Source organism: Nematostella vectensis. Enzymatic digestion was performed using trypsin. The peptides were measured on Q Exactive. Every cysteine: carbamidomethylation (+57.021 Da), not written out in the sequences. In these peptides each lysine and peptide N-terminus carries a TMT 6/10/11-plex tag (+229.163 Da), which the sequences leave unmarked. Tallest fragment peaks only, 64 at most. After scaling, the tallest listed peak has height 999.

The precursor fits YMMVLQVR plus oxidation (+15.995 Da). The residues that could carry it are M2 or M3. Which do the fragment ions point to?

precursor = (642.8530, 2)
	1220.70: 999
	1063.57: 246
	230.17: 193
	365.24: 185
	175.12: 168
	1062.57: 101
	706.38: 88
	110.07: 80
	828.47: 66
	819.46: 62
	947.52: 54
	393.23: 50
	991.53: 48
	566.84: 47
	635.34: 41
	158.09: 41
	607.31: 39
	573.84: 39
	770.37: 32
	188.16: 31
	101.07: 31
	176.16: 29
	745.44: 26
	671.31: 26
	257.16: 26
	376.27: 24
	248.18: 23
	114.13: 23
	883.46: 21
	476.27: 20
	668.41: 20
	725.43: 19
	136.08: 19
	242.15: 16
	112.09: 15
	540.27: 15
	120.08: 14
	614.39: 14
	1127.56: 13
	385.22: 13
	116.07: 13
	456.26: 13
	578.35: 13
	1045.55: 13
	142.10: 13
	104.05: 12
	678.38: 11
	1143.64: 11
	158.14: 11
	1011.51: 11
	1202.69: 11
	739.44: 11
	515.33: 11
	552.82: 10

The site turns out to be M2: YM[Oxidation]MVLQVR. Placement on M2 fits b2+ at 540.27 and y6+ at 745.44; placement on M3 does not.

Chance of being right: 0.99
Peak identities: 101.07 is Imm-Q, 104.05 is Imm-M, 112.09 is Imm-R-NH3, 136.08 is Imm-Y, 158.09 is y1-NH3+, 175.12 is y1+, 230.17 is whole tag, 257.16 is y2-NH3+, 365.24 is a1+, 385.22 is y3-NH3+, 393.23 is b1+, 476.27 is b2-CH4SO+, 515.33 is y4+, 540.27 is b2+, 607.31 is b3-CH4SO+, 614.39 is y5+, 671.31 is b3+, 706.38 is b4-CH4SO+, 745.44 is y6+, 770.37 is b4+, 819.46 is b5-CH4SO+, 828.47 is y7-CH4SO+, 883.46 is b5+, 947.52 is b6-CH4SO+, 1011.51 is b6+